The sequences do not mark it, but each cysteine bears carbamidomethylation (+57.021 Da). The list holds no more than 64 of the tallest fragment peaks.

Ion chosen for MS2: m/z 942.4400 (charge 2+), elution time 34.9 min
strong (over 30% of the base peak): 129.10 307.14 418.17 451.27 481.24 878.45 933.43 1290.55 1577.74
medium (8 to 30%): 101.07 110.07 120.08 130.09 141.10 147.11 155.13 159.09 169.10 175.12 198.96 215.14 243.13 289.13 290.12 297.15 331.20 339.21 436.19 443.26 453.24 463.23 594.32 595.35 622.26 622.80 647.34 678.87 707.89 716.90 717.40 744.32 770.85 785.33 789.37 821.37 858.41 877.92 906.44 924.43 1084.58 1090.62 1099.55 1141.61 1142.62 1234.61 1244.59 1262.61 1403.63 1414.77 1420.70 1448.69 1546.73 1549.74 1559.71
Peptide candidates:
#1 ELTHIYRGEYWECK (99%)
Theoretical neutral mass: 1882.8672 Da; Mass error: -0.9 ppm; Backbone bonds with an ion: 10 of 13; Protein's organism: Homo sapiens; Order taken from the database: Y6-E9
Peak labels:
147.11: y1
307.14: y2
436.19: y3
622.26: y4
785.33: y5
1290.55: y9
1403.63: y10
770.85: y11^2
821.37: y12^2
877.92: y13^2
243.13: b2
481.24: b4
594.32: b5
1099.55: b9
1262.61: b10
1448.69: b11
1577.74: b12
789.37: b12^2
129.10: y1-H2O
130.09: y1-NH3
289.13: y2-H2O
290.12: y2-NH3
418.17: y3-H2O
463.23: b4-H2O
1244.59: b10-H2O
622.80: b10-H2O^2
1559.71: b12-H2O
215.14: a2
453.24: a4
1234.61: a10
1420.70: a11
1549.74: a12
933.43: parent-H2O^2
110.07: imm. H
159.09: imm. W

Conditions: Biological source: Homo sapiens. Recorded for this sample: strain: HEK293; material: cells; extract: total proteome; method: SILAC labelling; fraction: 01. The enzyme used for digestion was trypsin. Fragmentation technique: HCD.